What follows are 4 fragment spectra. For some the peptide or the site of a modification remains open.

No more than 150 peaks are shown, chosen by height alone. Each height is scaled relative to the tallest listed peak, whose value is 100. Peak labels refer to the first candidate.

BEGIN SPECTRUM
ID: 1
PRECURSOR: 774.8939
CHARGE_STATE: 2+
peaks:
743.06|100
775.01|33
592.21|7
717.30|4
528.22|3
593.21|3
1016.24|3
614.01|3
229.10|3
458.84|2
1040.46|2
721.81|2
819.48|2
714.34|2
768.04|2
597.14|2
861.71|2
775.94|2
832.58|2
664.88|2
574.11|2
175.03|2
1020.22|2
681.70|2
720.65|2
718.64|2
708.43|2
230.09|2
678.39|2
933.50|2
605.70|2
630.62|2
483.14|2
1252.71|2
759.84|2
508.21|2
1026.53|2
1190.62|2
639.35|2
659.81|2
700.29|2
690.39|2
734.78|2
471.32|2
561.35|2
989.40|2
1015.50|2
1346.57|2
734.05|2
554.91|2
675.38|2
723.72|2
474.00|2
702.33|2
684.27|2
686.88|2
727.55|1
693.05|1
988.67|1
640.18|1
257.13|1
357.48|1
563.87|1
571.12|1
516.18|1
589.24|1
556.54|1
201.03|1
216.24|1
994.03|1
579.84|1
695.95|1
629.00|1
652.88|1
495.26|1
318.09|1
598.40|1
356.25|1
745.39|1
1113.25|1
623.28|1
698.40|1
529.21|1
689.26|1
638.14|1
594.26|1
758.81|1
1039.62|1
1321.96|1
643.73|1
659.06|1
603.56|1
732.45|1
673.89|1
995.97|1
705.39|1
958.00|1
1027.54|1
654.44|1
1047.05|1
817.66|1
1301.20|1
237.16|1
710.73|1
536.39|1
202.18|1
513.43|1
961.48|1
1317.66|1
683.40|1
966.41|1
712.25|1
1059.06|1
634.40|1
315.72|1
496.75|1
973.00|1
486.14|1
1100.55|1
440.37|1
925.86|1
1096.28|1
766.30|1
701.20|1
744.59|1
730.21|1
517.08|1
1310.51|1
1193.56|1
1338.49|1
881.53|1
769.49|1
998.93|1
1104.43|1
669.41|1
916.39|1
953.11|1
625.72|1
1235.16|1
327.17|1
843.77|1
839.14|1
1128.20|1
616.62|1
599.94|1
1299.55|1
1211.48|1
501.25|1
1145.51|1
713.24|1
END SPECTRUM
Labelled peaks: nothing assigned
Proposed peptide: unknown

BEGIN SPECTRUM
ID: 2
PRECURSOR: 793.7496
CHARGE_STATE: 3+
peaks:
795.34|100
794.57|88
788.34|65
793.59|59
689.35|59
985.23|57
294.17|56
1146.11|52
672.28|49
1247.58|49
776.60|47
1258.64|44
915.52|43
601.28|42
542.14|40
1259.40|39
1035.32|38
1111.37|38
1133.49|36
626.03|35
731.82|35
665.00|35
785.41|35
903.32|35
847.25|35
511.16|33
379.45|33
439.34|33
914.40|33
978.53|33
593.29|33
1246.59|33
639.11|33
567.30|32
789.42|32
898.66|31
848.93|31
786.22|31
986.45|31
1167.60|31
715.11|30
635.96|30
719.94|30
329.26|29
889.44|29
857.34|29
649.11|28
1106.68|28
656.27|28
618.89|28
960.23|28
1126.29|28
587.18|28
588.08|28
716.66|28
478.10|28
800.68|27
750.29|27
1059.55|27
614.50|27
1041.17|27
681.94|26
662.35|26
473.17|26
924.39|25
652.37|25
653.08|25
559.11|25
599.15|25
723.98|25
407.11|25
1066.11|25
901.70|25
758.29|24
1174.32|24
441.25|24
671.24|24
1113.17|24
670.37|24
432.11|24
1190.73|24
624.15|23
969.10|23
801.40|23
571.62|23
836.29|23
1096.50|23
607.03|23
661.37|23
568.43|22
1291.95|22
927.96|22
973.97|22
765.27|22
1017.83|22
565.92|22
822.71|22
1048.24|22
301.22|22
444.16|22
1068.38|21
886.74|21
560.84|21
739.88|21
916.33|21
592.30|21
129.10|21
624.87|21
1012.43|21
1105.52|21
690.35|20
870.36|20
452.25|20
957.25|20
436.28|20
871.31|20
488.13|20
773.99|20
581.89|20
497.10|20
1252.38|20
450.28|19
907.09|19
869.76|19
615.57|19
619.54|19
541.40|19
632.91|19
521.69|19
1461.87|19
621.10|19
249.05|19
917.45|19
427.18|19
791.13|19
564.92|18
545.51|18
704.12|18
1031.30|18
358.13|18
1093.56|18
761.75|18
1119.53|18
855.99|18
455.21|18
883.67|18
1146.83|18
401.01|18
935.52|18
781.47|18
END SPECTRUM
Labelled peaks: 294.17 is b3; 407.11 is b4; 455.21 is y4-H2O; 473.17 is y4; 567.30 is b12²⁺; 601.28 is y5; 624.15 is b13²⁺ or y11²⁺; 672.28 is y6; 785.41 is y7; 914.40 is y8; 1017.83 is b20²⁺; 1133.49 is b12; 1246.59 is y11; 1247.58 is b13
Proposed peptide: VHGLPTTSPSGVNM[Oxidation]AELAQQVVK (confidence 99%)
Order not fixed by the main ion series: V1-G3, P5-V12, M14-A15, V21-K23

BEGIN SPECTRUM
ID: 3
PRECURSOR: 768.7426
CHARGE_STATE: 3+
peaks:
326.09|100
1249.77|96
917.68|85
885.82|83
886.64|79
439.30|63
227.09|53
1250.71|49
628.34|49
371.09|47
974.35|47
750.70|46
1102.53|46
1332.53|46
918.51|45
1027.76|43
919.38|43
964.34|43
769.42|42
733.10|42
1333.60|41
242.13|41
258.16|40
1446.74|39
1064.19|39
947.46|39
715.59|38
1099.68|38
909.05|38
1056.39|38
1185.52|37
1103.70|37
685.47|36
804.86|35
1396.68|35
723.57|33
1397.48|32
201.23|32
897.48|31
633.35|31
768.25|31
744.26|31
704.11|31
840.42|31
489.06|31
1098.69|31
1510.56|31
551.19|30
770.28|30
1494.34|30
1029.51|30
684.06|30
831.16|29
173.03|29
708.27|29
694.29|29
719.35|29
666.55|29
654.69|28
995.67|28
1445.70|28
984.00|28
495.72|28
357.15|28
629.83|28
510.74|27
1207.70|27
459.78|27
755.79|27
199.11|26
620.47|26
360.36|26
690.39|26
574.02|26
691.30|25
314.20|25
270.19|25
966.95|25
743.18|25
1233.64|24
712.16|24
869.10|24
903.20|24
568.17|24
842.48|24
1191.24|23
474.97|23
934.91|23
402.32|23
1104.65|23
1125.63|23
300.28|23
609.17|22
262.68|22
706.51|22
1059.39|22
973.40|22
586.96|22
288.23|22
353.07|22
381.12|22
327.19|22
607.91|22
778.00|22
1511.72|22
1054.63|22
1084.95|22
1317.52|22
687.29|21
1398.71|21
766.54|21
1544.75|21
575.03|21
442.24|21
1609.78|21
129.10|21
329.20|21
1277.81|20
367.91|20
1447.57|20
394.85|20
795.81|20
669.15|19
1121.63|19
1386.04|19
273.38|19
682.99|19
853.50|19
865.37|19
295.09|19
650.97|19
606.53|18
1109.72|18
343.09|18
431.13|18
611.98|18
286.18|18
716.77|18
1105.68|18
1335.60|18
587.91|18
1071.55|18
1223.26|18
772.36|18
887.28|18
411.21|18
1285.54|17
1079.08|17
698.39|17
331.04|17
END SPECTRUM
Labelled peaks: 173.03 is a2; 258.16 is y4²⁺; 286.18 is a3 or y2-NH3; 314.20 is b3; 353.07 is b4-H2O; 371.09 is b4; 628.34 is y5; 666.55 is b12²⁺; 804.86 is y13²⁺; 973.40 is y8; 1102.53 is y9; 1103.70 is y9 isotope; 1249.77 is y10; 1250.71 is y10 isotope; 1396.68 is y11; 1397.48 is y11 isotope
Proposed peptide: AELGVPEVLM[Oxidation]FETEDLVLRK (confidence 99%)
Order not fixed by the main ion series: A1-L3, V5-E7, V8-L9, T13-D15, V17-K20

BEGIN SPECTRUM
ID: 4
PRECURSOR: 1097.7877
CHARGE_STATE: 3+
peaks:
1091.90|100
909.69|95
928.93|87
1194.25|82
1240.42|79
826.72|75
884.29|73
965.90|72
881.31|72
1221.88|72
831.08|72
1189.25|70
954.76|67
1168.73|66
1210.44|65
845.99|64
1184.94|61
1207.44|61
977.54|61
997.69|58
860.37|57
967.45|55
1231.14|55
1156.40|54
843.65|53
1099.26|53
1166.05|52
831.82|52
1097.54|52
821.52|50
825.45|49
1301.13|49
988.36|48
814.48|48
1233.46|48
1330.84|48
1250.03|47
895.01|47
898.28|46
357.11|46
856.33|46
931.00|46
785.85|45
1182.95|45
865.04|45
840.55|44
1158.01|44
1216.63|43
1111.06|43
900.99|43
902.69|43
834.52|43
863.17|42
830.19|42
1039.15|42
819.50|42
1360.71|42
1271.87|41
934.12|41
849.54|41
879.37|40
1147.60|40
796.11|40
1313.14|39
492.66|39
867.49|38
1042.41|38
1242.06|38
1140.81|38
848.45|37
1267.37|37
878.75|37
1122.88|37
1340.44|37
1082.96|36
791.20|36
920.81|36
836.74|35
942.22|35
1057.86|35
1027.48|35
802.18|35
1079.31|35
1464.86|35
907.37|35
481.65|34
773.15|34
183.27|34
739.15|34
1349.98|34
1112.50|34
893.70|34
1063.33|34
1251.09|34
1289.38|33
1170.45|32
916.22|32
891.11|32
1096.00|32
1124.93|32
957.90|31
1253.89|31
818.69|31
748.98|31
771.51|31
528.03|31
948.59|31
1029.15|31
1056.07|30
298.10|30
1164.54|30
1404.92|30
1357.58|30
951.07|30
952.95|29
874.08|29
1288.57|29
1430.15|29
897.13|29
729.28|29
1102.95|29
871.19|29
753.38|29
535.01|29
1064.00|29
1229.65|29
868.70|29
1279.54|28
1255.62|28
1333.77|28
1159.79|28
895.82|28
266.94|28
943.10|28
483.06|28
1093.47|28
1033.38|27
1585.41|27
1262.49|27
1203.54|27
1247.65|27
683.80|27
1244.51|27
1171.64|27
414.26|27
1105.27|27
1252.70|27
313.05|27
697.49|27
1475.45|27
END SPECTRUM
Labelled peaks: nothing assigned
Proposed peptide: none found

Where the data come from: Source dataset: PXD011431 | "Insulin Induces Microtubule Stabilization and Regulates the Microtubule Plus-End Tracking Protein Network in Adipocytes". The study covers Rattus norvegicus and Mus musculus. Fragment tolerance: 0.5 m/z.